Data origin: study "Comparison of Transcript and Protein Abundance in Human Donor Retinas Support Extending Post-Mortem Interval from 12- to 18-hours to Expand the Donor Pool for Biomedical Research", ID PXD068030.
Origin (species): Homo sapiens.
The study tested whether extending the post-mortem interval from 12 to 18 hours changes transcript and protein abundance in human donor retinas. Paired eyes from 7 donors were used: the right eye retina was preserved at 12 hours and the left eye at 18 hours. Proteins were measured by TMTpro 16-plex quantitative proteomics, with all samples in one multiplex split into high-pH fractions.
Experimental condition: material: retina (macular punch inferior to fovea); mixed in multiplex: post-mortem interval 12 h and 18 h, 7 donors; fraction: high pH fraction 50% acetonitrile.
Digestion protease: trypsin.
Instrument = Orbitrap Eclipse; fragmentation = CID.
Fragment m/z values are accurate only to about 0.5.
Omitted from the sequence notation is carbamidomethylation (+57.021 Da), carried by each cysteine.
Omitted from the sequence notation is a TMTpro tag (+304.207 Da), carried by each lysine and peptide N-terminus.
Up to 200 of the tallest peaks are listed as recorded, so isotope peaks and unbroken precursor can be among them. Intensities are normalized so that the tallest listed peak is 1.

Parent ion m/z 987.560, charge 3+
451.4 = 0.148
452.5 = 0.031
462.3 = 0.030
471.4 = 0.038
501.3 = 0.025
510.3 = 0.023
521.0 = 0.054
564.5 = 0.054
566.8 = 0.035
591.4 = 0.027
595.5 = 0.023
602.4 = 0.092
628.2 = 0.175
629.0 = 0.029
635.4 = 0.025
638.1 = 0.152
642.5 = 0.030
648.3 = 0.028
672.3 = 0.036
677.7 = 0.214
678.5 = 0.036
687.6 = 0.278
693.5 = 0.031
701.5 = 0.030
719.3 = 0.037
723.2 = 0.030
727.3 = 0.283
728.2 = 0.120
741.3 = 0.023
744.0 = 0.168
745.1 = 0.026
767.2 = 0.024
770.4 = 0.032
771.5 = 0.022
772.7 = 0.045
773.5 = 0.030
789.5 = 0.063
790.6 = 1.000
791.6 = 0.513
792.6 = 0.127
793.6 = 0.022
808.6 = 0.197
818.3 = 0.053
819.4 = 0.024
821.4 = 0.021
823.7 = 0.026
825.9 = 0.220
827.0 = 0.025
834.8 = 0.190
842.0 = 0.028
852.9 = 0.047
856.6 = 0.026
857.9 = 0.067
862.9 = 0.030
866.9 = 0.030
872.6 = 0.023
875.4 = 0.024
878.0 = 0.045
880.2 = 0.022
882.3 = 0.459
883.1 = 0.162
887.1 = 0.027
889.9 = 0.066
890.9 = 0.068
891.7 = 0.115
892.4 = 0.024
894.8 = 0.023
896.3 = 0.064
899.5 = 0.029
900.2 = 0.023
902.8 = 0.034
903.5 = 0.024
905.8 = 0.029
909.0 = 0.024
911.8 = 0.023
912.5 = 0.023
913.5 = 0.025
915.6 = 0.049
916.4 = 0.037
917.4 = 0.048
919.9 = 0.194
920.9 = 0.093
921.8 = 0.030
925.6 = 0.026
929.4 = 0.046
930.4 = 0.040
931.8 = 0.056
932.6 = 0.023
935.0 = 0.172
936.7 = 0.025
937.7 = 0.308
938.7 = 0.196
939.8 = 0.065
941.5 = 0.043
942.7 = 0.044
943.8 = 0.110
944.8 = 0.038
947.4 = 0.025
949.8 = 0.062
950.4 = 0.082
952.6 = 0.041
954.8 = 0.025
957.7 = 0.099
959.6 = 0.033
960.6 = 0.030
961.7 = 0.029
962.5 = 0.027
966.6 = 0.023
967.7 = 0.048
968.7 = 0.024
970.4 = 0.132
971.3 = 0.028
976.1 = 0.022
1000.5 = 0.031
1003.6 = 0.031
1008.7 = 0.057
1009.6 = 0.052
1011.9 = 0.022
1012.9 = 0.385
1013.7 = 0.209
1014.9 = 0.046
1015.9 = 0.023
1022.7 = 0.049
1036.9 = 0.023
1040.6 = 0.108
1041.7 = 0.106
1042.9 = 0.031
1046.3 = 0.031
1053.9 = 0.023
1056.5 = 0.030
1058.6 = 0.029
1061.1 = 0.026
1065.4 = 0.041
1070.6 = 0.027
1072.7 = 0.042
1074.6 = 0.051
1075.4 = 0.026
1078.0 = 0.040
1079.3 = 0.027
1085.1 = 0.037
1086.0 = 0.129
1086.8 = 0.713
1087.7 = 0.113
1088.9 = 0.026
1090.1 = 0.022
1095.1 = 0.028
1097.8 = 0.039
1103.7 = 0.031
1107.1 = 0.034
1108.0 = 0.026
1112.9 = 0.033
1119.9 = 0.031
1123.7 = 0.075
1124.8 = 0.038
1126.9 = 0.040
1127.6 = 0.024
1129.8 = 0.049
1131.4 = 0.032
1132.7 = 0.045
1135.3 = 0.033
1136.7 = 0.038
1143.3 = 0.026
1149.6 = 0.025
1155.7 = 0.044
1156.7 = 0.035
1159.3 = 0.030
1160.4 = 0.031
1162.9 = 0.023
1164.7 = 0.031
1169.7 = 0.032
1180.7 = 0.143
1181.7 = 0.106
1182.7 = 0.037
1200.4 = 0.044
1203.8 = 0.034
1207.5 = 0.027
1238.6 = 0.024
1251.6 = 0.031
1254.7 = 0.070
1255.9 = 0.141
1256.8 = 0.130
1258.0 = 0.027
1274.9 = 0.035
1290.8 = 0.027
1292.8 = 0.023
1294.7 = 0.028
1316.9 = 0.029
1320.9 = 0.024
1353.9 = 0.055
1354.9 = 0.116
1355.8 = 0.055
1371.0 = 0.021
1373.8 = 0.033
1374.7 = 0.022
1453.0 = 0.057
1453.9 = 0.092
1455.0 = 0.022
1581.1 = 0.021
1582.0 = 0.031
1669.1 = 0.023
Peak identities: 451.4 = y1 +K; 564.5 = y2 +L; 693.5 = y3 +E; 790.6 = y4 +P; 937.7 = y5 +F; 1008.7 = y6 +A; 1123.7 = y7 +D; 1180.7 = y8 +G; 941.5 = b6; 1040.6 = b7 +V; 1155.7 = b8 +D; 1254.7 = b9 +V; 1353.9 = b10 +V; 1453.0 = b11 +V; 834.8 = b13++ +QS; 919.9 = b15++ +LG; 1012.9 = b17++ +DA; 1086.0 = b18++ +F; 1255.9 = b21++ +PEL; 882.3 = b14-H2O++; 727.3 = b11++ or b4; 452.5 = y1 13C; 791.6 = y4 13C; 938.7 = y5 13C; 1124.8 = y7 13C; 1156.7 = b8 13C; 1181.7 = y8 13C
Proposed peptides:
* GFFATLVDVVVQSLGDAFPELK | 99%
Formula: C127[13C]14H220N26[15N]4O38; Matched intensity: 35%; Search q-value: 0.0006; Precursor neutral mass: 2959.658 Da; Order taken from the database: G1-L6, Q12-S13